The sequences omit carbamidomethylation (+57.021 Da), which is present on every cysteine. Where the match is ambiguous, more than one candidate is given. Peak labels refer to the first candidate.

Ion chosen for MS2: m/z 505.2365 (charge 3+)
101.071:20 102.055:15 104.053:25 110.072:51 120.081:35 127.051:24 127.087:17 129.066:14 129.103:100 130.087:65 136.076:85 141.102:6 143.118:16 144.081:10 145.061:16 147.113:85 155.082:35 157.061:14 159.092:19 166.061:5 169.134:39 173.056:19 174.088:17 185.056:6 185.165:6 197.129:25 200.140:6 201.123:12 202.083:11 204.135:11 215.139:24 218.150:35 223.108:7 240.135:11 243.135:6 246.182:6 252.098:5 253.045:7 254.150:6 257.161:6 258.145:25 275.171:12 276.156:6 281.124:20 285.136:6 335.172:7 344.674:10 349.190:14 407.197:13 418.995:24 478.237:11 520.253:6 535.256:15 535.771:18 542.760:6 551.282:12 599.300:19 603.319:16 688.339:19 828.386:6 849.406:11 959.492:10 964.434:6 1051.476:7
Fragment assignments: 129.103 -> y1-H2O+ | 136.076 -> immonium Y | 147.113 -> y1+ | 130.087 -> y1-NH3+ | 218.150 -> y2+ | 104.053 -> immonium M | 599.300 -> y10++ | 174.088 -> a2+ | 102.055 -> immonium E | 535.256 -> y5+ | 349.190 -> y3+ | 201.123 -> y2-NH3+ | 478.237 -> y4+ | 202.083 -> b2+ | 542.760 -> y9++ | 185.056 -> b2-NH3+ | 200.140 -> y2-H2O+
Shortlist: {"NSDLERTYGEMAK": "99%"}
Modified residues: none; Error: -0.1 ppm; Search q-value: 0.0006; Protein's organism: Mus musculus; Order not shown by the fragments: N1-S2, E5-Y8

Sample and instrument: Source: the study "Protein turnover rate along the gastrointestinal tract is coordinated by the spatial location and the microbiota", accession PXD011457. The sample was prepared from Mus musculus. The study measures protein turnover and expression of intestinal epithelial cell proteins in mice by in vivo stable isotope labelling over time. Five intestinal segments are compared, and germ-free mice are compared with conventionally raised mice. Recorded for this sample: fraction: SAX fraction pH 3. The peptides result from digestion with trypsin. Fragmentation method: HCD.